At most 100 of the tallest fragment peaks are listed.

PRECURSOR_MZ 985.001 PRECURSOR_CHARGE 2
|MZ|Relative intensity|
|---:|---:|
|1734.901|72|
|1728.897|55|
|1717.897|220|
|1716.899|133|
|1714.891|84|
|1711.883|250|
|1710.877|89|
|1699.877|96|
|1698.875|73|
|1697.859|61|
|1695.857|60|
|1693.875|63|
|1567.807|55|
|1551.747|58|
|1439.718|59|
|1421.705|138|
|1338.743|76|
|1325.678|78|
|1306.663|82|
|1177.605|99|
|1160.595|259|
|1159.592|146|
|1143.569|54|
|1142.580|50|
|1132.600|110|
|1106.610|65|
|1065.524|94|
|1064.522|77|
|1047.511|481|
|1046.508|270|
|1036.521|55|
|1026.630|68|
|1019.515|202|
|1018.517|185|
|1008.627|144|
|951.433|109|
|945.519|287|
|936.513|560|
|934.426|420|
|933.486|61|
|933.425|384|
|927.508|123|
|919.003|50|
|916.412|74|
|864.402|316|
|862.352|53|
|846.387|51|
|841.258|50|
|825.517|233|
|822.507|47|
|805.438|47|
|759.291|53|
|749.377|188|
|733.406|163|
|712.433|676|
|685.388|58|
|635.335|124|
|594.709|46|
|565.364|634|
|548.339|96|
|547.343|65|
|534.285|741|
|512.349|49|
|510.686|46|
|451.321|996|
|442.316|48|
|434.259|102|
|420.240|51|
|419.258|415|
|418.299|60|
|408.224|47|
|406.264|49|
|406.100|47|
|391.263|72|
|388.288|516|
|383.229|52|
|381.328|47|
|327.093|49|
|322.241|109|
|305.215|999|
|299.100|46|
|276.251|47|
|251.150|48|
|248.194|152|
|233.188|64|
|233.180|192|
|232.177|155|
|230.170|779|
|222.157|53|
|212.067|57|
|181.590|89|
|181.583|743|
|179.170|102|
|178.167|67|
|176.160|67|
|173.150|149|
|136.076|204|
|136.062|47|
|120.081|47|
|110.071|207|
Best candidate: [+304.2071]-NDTNDS[+79.9663]IIFNK[+304.2071] [99%]
Backbone bonds with an ion: 9 of 10 | Taxon: Plasmodium falciparum | Stretches of unproven order: S6-I7
Identified fragments:
120.081	imm. F
305.215	intact tag
391.263	a1
419.258	b1
451.321	y1
534.285	b2
548.339	y2-NH3
565.364	y2
635.335	b3
712.433	y3
749.377	b4
825.517	y4
846.387	b5-H2O
864.402	b5
933.425	b6-H3PO4
934.426	b6-H3PO4 13C
1046.508	b7-H3PO4
1159.592	b8-H3PO4
1306.663	b9-H3PO4

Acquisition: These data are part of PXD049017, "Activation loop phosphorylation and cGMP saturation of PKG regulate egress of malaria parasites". Sampled organism(s): Plasmodium falciparum 3D7. The study examines how stimulation loop phosphorylation (T695) and cGMP binding regulate the Plasmodium falciparum cGMP-dependent protein kinase PKG during egress. Schizonts from a PKG-GFP control line and rapamycin-treated T695A and T695E mutant lines were synchronised with compound 2, released for 15 minutes, and profiled by TMTpro 18-plex phosphoproteomics. All conditions are mixed in each run. Experimental condition: strain: 3D7; material: schizonts; treatment: compound 2 for 2 h then washout for 15 min; extract: phosphopeptides (SMOAC TiO2 and Fe-NTA), high pH reversed-phase fraction; tmt mix: PKG-GFP control, pkg T695A and pkg T695E lines (rapamycin treated), 3 biological x 2 technical replicates; fraction: 4. Protein digestion was performed with trypsin. The fragmentation method was HCD, and the measurements were made on Orbitrap Eclipse.